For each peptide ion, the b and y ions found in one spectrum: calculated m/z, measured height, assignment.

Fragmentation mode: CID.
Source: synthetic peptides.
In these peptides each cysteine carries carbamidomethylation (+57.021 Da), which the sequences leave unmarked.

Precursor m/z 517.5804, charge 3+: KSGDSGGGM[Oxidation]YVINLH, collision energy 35
156.077 [56] <y1>
192.106 [1] <y3++>
216.134 [4] <b2>
238.111 [1] <b5++>
248.648 [22] <y4++>
269.161 [29] <y2>
273.156 [1] <b3>
295.132 [4] <b7++>
298.182 [76] <y5++>
323.643 [3] <b8++>
379.713 [135] <y6++>
383.204 [137] <y3>
388.183 [116] <b4>
397.161 [158] <b9++>
453.231 [37] <y7++>
475.215 [19] <b5>
478.693 [386] <b10++>
496.288 [1000] <y4>
510.253 [99] <y9++>
528.227 [153] <b11++>
532.236 [13] <b6>
538.763 [19] <y10++>
582.279 [11] <y11++>
584.769 [59] <b12++>
589.258 [18] <b7>
595.356 [232] <y5>
639.793 [11] <y12++>
641.790 [32] <b13++>
646.279 [58] <b8>
668.304 [38] <y13++>
698.332 [110] <b14++>
711.820 [128] <y14++>
758.420 [190] <y6>
793.315 [103] <b9>
905.455 [4] <y7>
956.378 [64] <b10>
1055.446 [12] <b11>

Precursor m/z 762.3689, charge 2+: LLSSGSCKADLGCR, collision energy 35
227.175 [21] <b2>
314.207 [16] <b3>
335.150 [21] <y2>
392.171 [127] <y3>
401.239 [5] <b4>
410.211 [9] <y7++>
417.213 [3] <b8++>
458.261 [8] <b5>
490.226 [26] <y8++>
505.255 [963] <y4>
510.245 [7] <b10++>
533.742 [37] <y9++>
545.293 [11] <b6>
562.253 [100] <y10++>
566.787 [1] <b11++>
595.298 [5] <b12++>
605.769 [280] <y11++>
620.282 [219] <y5>
649.285 [1000] <y12++>
675.313 [13] <b13++>
691.319 [344] <y6>
705.827 [162] <y13++>
819.414 [167] <y7>
833.419 [49] <b8>
904.456 [85] <b9>
979.445 [149] <y8>
1019.483 [664] <b10>
1066.477 [95] <y9>
1123.498 [140] <y10>
1132.567 [63] <b11>
1189.588 [15] <b12>
1210.530 [83] <y11>
1297.562 [186] <y12>
1349.619 [23] <b13>
1410.646 [3] <y13>

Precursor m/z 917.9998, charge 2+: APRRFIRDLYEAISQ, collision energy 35
325.198 [33] <b3>
347.193 [15] <y3>
418.230 [27] <y4>
449.280 [91] <b7++>
481.299 [27] <b4>
506.794 [100] <b8++>
547.272 [13] <y5>
563.336 [45] <b9++>
604.320 [40] <y10++>
628.368 [32] <b5>
644.867 [160] <b10++>
709.389 [359] <b11++>
710.336 [33] <y6>
741.452 [52] <b6>
755.904 [98] <y12++>
801.449 [223] <b13++>
823.420 [220] <y7>
833.955 [351] <y13++>
844.965 [651] <b14++>
882.481 [137] <y14++>
897.553 [1000] <b7>
938.447 [21] <y8>
1012.580 [269] <b8>
1094.548 [44] <y9>
1125.664 [17] <b9>
1207.632 [29] <y10>
1288.727 [7] <b10>
1354.700 [110] <y11>
1417.770 [3] <b11>
1510.801 [64] <y12>
1688.923 [12] <b14>

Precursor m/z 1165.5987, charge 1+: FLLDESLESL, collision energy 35
348.177 [14] <y3>
374.244 [10] <b3>
461.261 [33] <y4>
489.271 [127] <b4>
548.293 [42] <y5>
618.313 [150] <b5>
677.335 [91] <y6>
705.345 [215] <b6>
792.362 [65] <y7>
818.429 [491] <b7>
905.446 [209] <y8>
947.472 [1000] <b8>
1018.530 [2] <y9>
1034.504 [850] <b9>

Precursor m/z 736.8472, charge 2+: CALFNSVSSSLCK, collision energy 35
232.075 [101] <b2>
307.143 [72] <y2>
341.165 [3] <y6++>
345.159 [642] <b3>
420.228 [65] <y3>
491.237 [4] <y9++>
492.228 [205] <b4>
507.260 [237] <y4>
564.771 [7] <y10++>
594.292 [166] <y5>
606.270 [103] <b5>
621.313 [78] <y11++>
681.324 [836] <y6>
693.302 [64] <b6>
780.392 [276] <y7>
792.371 [107] <b7>
867.424 [314] <y8>
879.403 [40] <b8>
966.435 [38] <b9>
981.467 [1000] <y9>
1053.467 [24] <b10>
1128.535 [876] <y10>
1166.551 [21] <b11>
1241.620 [424] <y11>
1326.582 [230] <b12>

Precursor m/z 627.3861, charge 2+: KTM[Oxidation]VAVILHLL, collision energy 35
230.150 [5] <b2>
245.186 [24] <y2>
274.149 [1] <b5++>
354.244 [6] <y6++>
377.185 [4] <b3>
380.225 [4] <b7++>
382.245 [77] <y3>
436.767 [12] <b8++>
439.297 [14] <y8++>
476.254 [21] <b4>
495.329 [97] <y4>
505.297 [1000] <b9++>
561.839 [972] <b10++>
563.339 [49] <y10++>
608.413 [74] <y5>
646.359 [59] <b6>
707.481 [34] <y6>
759.443 [82] <b7>
778.519 [40] <y7>
872.527 [331] <b8>
877.587 [27] <y8>
1009.586 [55] <b9>
1024.622 [29] <y9>
1122.670 [9] <b10>
1125.670 [54] <y10>

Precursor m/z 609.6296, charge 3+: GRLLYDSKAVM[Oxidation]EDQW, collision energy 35
205.097 [56] <y1>
214.130 [1] <b2>
302.184 [2] <b5++>
327.214 [2] <b3>
333.156 [8] <y2>
359.698 [1] <b6++>
403.214 [1] <b7++>
440.298 [8] <b4>
448.183 [10] <y3>
467.261 [16] <b8++>
502.780 [19] <b9++>
511.734 [2] <y8++>
552.314 [106] <b10++>
555.250 [8] <y9++>
577.225 [35] <y4>
603.361 [8] <b5>
612.764 [1] <y10++>
625.832 [141] <b11++>
690.353 [93] <b12++>
694.295 [4] <y11++>
718.388 [20] <b6>
724.261 [29] <y5>
747.867 [157] <b13++>
750.837 [3] <y12++>
805.420 [24] <b7>
807.379 [5] <y13++>
811.896 [1000] <b14++>
823.329 [7] <y6>
885.430 [2] <y14++>
894.366 [7] <y7>
933.515 [2] <b8>
1004.552 [1] <b9>
1022.461 [1] <y8>
1103.621 [1] <b10>
1224.520 [1] <y10>

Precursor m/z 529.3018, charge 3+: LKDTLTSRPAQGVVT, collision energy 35
219.134 [83] <y2>
242.186 [14] <b2>
286.176 [1] <b5++>
318.202 [2] <y3>
357.213 [8] <b3>
375.224 [6] <y4>
380.216 [1] <b7++>
414.240 [4] <y8++>
458.261 [28] <b4>
458.267 [28] <b8++>
503.282 [12] <y5>
506.793 [15] <b9++>
508.280 [30] <y10++>
542.311 [7] <b10++>
564.822 [1] <y11++>
571.345 [5] <b5>
574.320 [1] <y6>
606.341 [35] <b11++>
615.346 [3] <y12++>
634.852 [34] <b12++>
671.372 [14] <y7>
672.393 [8] <b6>
684.386 [734] <b13++>
733.920 [1000] <b14++>
736.907 [4] <y14++>
759.425 [1] <b7>
827.473 [1] <y8>
914.505 [1] <y9>
915.526 [1] <b8>
1012.579 [1] <b9>
1015.553 [1] <y10>
1083.616 [1] <b10>
1128.637 [1] <y11>
1211.674 [1] <b11>

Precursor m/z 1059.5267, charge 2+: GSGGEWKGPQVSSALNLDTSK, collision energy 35
335.193 [69] <y3>
388.146 [31] <b5>
450.219 [97] <y4>
492.730 [31] <b10++>
518.269 [18] <y10++>
542.265 [18] <b11++>
563.304 [77] <y5>
567.804 [4] <y11++>
574.226 [170] <b6>
629.297 [22] <b13++>
677.346 [143] <y6>
680.359 [21] <y13++>
702.321 [110] <b7>
708.870 [15] <y14++>
721.357 [51] <b15++>
759.342 [165] <b8>
772.918 [182] <y15++>
778.379 [33] <b16++>
790.430 [97] <y7>
861.468 [77] <y8>
865.957 [310] <y16++>
930.479 [158] <y17++>
948.500 [241] <y9>
984.453 [221] <b10>
986.474 [96] <b20++>
987.500 [78] <y19++>
1031.016 [60] <y20++>
1035.532 [488] <y10>
1083.522 [174] <b11>
1134.600 [132] <y11>
1170.554 [107] <b12>
1257.586 [36] <b13>
1262.659 [25] <y12>
1328.623 [73] <b14>
1359.711 [394] <y13>
1416.733 [1000] <y14>
1441.707 [117] <b15>
1544.828 [148] <y15>
1555.750 [133] <b16>
1668.834 [81] <b17>
1730.907 [16] <y16>
1783.861 [127] <b18>
1859.950 [13] <y17>
1884.909 [17] <b19>
1971.941 [22] <b20>
1973.993 [4] <y19>

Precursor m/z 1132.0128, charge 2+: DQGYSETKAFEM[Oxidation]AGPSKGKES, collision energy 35
363.187 [12] <y3>
420.209 [62] <y4>
464.178 [20] <b4>
504.245 [5] <y10++>
548.304 [75] <y5>
551.210 [15] <b5>
564.254 [3] <b10++>
635.336 [12] <y6>
642.300 [6] <y12++>
680.252 [39] <b6>
702.293 [7] <b12++>
732.389 [133] <y7>
766.322 [8] <b14++>
781.300 [74] <b7>
789.410 [193] <y8>
792.390 [35] <y15++>
858.365 [16] <b16++>
860.447 [133] <y9>
900.428 [89] <y17++>
909.395 [47] <b8>
980.432 [187] <b9>
981.959 [131] <y18++>
1007.483 [253] <y10>
1010.470 [296] <y19++>
1014.970 [318] <b19++>
1074.499 [1000] <y20++>
1079.491 [336] <b20++>
1136.525 [18] <y11>
1256.543 [154] <b11>
1283.594 [202] <y12>
1354.631 [292] <y13>
1403.578 [38] <b12>
1474.615 [75] <b13>
1482.726 [101] <y14>
1531.637 [68] <b14>
1583.773 [147] <y15>
1628.690 [9] <b15>
1712.816 [27] <y16>
1715.722 [24] <b16>
1799.848 [36] <y17>
1843.817 [99] <b17>
1900.838 [5] <b18>

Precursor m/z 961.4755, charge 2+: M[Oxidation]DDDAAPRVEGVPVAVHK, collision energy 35
284.172 [65] <y2>
383.240 [57] <y3>
454.277 [125] <y4>
468.269 [25] <y9++>
493.124 [35] <b4>
494.214 [48] <b9++>
517.803 [13] <y10++>
553.346 [51] <y5>
564.161 [75] <b5>
587.246 [205] <b11++>
635.198 [69] <b6>
644.380 [55] <y12++>
650.398 [417] <y6>
685.306 [51] <b13++>
715.417 [732] <y14++>
732.250 [44] <b7>
734.840 [94] <b14++>
749.467 [105] <y7>
770.359 [174] <b15++>
772.931 [483] <y15++>
806.488 [238] <y8>
819.893 [183] <b16++>
830.444 [904] <y16++>
887.958 [289] <y17++>
888.352 [886] <b8>
888.423 [886] <b17++>
935.531 [220] <y9>
987.420 [112] <b9>
1034.599 [138] <y10>
1116.463 [182] <b10>
1173.484 [68] <b11>
1190.700 [169] <y11>
1272.552 [695] <b12>
1287.753 [193] <y12>
1358.790 [62] <y13>
1369.605 [7] <b13>
1468.674 [146] <b14>
1539.711 [169] <b15>
1544.854 [9] <y15>
1638.779 [1000] <b16>
1659.881 [13] <y16>
1774.908 [17] <y17>
1775.838 [73] <b17>